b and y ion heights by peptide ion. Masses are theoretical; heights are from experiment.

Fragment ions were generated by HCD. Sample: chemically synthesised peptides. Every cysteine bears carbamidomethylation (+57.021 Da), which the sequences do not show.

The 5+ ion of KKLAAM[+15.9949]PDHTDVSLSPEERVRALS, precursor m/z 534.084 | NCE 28
106.050 4 y1
129.102 9 b2^2
330.199 7 b6^2
336.848 2 b9^3
352.865 9 y9^3
370.531 2 b10^3
381.875 7 y10^3
408.873 20 b11^3
415.746 22 y7^2
441.896 4 b12^3
470.906 6 b13^3
480.267 2 y8^2
504.768 9 b9^2
512.355 4 b5
528.793 81 y9^2
572.309 100 y10^2
599.315 7 y16^3
612.806 13 b11^2
628.852 48 y11^2
637.657 4 y17^3
662.340 13 b12^2
670.008 67 y18^3
672.367 63 y12^2
705.856 19 b13^2
719.020 6 y19^3
721.902 24 y13^2
762.398 6 b14^2
779.415 15 y14^2
805.914 2 b15^2
829.939 4 y15^2

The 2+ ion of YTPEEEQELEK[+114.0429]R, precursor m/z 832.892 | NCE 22
175.119 2 y1
265.118 4 b2
417.257 2 y2
546.299 2 y3
659.383 2 y4
700.836 100 y10^2
749.299 1 b6
751.360 4 y11^2
788.426 2 y5
916.485 2 y6
1045.527 3 y7
1174.570 2 y8
1400.665 7 y10

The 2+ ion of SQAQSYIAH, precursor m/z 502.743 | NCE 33
156.077 73 y1
216.098 100 b2
227.114 55 y2
287.135 26 b3
340.198 18 y3
503.261 15 y4
590.293 43 y5
718.352 12 y6
789.389 62 y7

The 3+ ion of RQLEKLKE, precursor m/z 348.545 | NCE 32
148.060 29 y1
276.155 38 y2
285.167 100 b2
384.740 8 b6^2
389.239 15 y3
398.251 39 b3
448.787 6 b7^2
517.334 11 y4
527.294 33 b4
646.377 4 y5
655.389 29 b5
768.473 7 b6

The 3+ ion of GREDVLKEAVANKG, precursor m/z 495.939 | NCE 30
195.111 4 y4^2
204.134 20 y2
214.130 2 b2
244.645 2 y5^2
279.138 2 b5^2
318.177 12 y3
335.680 2 b6^2
343.172 1 b3
389.214 24 y4
399.727 4 b7^2
408.732 17 y8^2
458.199 39 b4
464.248 45 b8^2
488.283 19 y5
499.767 32 b9^2
514.809 8 y10^2
549.301 15 b10^2
557.268 57 b5
559.320 29 y6
584.820 12 b11^2
641.841 12 b12^2
670.352 100 b6
688.362 37 y7
798.447 15 b7
816.457 8 y8
927.489 2 b8
998.527 2 b9

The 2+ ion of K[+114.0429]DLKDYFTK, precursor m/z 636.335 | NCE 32
147.113 83 y1
248.160 100 y2
358.172 31 b2
395.229 31 y3
471.256 25 b3
512.759 7 b7^2
558.292 59 y4
563.282 8 b8^2
599.351 14 b4
673.319 35 y5
714.378 40 b5
801.414 37 y6
877.441 45 b6
914.498 58 y7
1024.510 61 b7
1029.525 47 y8
1125.557 39 b8

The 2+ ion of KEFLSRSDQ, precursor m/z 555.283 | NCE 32
147.076 9 y1
258.145 5 b2
482.248 17 b8^2
592.269 25 y5
705.353 34 y6
852.421 100 y7
981.464 82 y8

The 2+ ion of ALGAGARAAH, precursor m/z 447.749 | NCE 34
156.077 83 y1
185.128 23 b2
227.114 10 y2
242.150 16 b3
291.659 2 y6^2
298.151 5 y3
313.187 2 b4
327.178 7 y7^2
355.688 20 y8^2
370.208 1 b5
412.230 16 y9^2
454.252 3 y4
525.289 4 y5
582.311 25 y6
597.347 1 b7
653.348 13 y7
668.384 6 b8
710.369 100 y8
739.421 6 b9
823.453 3 y9

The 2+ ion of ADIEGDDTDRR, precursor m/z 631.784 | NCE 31
175.119 16 y1
187.071 3 b2
300.155 7 b3
331.220 38 y2
331.664 19 y5^2
417.689 22 y7^2
429.198 5 b4
482.210 7 y8^2
538.752 100 y9^2
547.295 8 y4
601.246 6 b6
662.322 4 y5
716.273 4 b7
817.321 11 b8
932.348 7 b9

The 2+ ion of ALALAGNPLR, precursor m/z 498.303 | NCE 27
175.119 3 y1
185.128 73 b2
256.166 72 b3
314.182 2 y6^2
369.250 12 b4
370.724 7 y7^2
385.256 12 y3
406.243 6 y8^2
440.287 5 b5
462.785 1 y9^2
499.299 6 y4
556.320 70 y5
627.357 100 y6
740.441 40 y7
811.478 55 y8